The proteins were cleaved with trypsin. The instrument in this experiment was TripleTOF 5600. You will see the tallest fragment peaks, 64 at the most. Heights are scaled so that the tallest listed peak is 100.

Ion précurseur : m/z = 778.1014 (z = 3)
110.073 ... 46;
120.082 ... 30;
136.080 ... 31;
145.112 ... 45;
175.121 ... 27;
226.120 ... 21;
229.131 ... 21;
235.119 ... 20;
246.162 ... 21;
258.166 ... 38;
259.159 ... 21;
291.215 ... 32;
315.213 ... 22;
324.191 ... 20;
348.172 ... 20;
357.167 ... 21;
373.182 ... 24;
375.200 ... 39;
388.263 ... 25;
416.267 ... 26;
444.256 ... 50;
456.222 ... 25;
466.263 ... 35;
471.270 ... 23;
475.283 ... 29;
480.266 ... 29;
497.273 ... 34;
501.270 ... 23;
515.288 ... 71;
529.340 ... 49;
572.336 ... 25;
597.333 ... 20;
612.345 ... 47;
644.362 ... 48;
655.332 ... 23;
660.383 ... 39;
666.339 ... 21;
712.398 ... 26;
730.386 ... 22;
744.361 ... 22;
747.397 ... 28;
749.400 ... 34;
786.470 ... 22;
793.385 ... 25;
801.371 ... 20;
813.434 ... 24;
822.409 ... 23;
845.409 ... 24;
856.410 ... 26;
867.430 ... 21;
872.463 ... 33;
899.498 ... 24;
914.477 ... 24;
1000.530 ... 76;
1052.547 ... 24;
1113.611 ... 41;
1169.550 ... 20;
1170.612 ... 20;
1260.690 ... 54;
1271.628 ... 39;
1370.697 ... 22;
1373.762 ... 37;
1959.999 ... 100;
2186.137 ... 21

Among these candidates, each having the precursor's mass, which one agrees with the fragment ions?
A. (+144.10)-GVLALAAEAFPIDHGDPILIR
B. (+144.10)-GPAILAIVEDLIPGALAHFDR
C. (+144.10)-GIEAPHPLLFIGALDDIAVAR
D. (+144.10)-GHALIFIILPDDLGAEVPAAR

The answer is C.

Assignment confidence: 99%
Annotated peaks: y1+ at 175.121, y4+ at 416.267, y5+ at 529.340, y6+ at 644.362, y8+ at 872.463, y10+ at 1000.530, y11+ at 1113.611, y12+ at 1260.690, y13+ at 1373.762, b2+ at 315.213, b3+ at 444.256, b4+ at 515.288, b5+ at 612.345, b6+ at 749.400, b6++ at 375.200, b8++ at 480.266, y2-NH3+ at 229.131, b4-H2O+ at 497.273, b8-H2O++ at 471.270, immonium H at 110.073, immonium F at 120.082